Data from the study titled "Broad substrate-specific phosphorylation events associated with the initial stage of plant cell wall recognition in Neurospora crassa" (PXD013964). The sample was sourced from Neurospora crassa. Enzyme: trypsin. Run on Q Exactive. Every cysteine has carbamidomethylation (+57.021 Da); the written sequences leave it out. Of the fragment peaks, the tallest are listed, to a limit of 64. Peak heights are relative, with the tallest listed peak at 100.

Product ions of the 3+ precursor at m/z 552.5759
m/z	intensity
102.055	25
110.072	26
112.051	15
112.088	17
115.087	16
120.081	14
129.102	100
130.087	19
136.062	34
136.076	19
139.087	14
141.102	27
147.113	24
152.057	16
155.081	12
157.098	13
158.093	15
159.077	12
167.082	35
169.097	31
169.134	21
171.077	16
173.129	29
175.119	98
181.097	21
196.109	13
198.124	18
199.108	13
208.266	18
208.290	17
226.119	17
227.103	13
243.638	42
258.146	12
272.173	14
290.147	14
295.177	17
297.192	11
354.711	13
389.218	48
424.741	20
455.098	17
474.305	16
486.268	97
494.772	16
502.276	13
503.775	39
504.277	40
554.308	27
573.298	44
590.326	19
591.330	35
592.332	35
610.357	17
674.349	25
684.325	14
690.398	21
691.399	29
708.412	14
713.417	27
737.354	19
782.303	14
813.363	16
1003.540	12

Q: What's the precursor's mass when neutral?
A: 1654.706 Da. Working: subtract the proton mass 1.00728 from the m/z, then multiply by 3.

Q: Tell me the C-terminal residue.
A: Arginine, R.

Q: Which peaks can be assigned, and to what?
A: 175.119 = y1, 290.147 = y2, 389.218 = y3, 486.268 = y4, 243.638 = y4++, 573.298 = y5, 674.349 = y6, 258.146 = b2, 782.303 = b6, 158.093 = y1-NH3, 684.325 = b6-H3PO4, 813.363 = b7-H3PO4, 102.055 = immonium E, 112.088 = immonium R-NH3

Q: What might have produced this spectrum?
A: KELT(ph)DDEATSPVDR (confident)